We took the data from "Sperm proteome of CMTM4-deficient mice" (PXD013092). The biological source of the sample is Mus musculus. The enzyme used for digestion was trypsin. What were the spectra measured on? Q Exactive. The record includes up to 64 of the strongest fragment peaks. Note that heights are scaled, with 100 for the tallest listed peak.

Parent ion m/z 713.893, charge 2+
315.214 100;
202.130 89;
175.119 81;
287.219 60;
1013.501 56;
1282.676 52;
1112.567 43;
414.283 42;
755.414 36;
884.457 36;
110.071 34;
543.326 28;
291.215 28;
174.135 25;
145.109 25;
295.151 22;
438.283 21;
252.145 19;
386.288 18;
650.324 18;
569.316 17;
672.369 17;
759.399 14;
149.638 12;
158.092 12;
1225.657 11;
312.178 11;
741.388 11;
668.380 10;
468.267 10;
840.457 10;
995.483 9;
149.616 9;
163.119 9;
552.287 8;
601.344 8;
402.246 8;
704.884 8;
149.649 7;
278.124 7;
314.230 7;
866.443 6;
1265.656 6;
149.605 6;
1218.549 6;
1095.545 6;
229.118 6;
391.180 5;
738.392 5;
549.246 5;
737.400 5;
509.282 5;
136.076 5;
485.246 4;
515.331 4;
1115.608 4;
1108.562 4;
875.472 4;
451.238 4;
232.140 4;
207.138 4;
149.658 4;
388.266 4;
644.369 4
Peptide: (+144.10)-GIVEESVTGVHR
Chance of being right: 0.99
Next best: none
PTMs: an iTRAQ 4-plex tag on the N-terminus | Matched intensity: 77% | Bonds covered: 10 of 11 | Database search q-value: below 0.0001 | Order not shown by the fragments: G9-V10
Assignments:
315.214 100 (b2);
202.130 89 (b1);
175.119 81 (y1);
287.219 60 (a2);
1013.501 56 (y9);
1282.676 52 (unknown);
1112.567 43 (y10);
414.283 42 (b3);
755.414 36 (y7);
884.457 36 (y8);
110.071 34 (H immonium);
543.326 28 (b4);
291.215 28 (unknown);
174.135 25 (a1);
145.109 25 (tag ion);
295.151 22 (y2-NH3);
438.283 21 (unknown);
252.145 19 (unknown);
386.288 18 (a3);
650.324 18 (unknown);
569.316 17 (y5);
672.369 17 (b5);
759.399 14 (b6);
149.638 12 (unknown);
158.092 12 (y1-NH3);
1225.657 11 (y11);
312.178 11 (y2);
741.388 11 (b6-H2O);
668.380 10 (y6);
468.267 10 (y4);
840.457 10 (b7-H2O);
995.483 9 (y9-H2O);
149.616 9 (unknown);
163.119 9 (unknown);
552.287 8 (y5-NH3);
601.344 8 (unknown);
402.246 8 (unknown);
704.884 8 (prec-H2O²⁺);
149.649 7 (unknown);
278.124 7 (unknown);
314.230 7 (unknown);
866.443 6 (y8-H2O);
1265.656 6 (unknown);
149.605 6 (unknown);
1218.549 6 (unknown);
1095.545 6 (y10-NH3);
229.118 6 (VE internal);
391.180 5 (unknown);
738.392 5 (y7-NH3);
549.246 5 (unknown);
737.400 5 (y7-H2O);
509.282 5 (unknown);
136.076 5 (unknown);
485.246 4 (unknown);
515.331 4 (a4);
1115.608 4 (b10);
1108.562 4 (unknown);
875.472 4 (unknown);
451.238 4 (y4-NH3);
232.140 4 (unknown);
207.138 4 (unknown);
149.658 4 (unknown);
388.266 4 (unknown);
644.369 4 (a5)